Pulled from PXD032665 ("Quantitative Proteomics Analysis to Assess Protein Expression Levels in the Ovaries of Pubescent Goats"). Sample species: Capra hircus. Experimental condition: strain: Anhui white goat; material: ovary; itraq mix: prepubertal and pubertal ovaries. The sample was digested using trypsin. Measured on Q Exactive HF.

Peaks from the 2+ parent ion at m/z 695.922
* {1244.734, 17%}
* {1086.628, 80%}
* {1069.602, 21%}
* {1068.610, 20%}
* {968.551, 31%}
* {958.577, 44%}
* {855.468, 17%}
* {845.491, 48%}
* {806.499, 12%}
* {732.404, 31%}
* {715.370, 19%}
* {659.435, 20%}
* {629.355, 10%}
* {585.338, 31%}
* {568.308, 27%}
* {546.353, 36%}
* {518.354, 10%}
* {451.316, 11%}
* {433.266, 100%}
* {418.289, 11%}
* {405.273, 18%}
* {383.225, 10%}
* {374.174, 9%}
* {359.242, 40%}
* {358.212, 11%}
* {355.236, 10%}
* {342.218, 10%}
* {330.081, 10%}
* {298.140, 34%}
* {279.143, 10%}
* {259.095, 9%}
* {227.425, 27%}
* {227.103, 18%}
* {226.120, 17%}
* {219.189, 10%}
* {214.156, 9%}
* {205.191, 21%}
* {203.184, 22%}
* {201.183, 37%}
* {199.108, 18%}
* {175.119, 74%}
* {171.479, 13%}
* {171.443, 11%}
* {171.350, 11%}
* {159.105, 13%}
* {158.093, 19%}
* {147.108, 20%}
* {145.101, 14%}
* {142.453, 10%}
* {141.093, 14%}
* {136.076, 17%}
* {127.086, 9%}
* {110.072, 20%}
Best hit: (itraq8)-QIIFPEALR, almost certain, 99%
Chemical formula: C58[13C]7H107N16[15N]O16; Bond coverage: 6 of 8; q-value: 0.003; Taxon: Capra hircus; Precursor neutral mass: 1389.829 Da
Peak identities:
y1 175.119
y3 359.242
y5 585.338
y6 732.404
y7 845.491
y8 958.577
b1 433.266
b2 546.353
b3 659.435
b4 806.499
y1-NH3 158.093
y3-NH3 342.218
y5-NH3 568.308
y6-NH3 715.370
b7-NH3 1086.628
a1 405.273
a2 518.354
int(PE-CO) 199.108
int(PE) 227.103
int(PEA) 298.140
int(IFP) 358.212
int(FPE) 374.174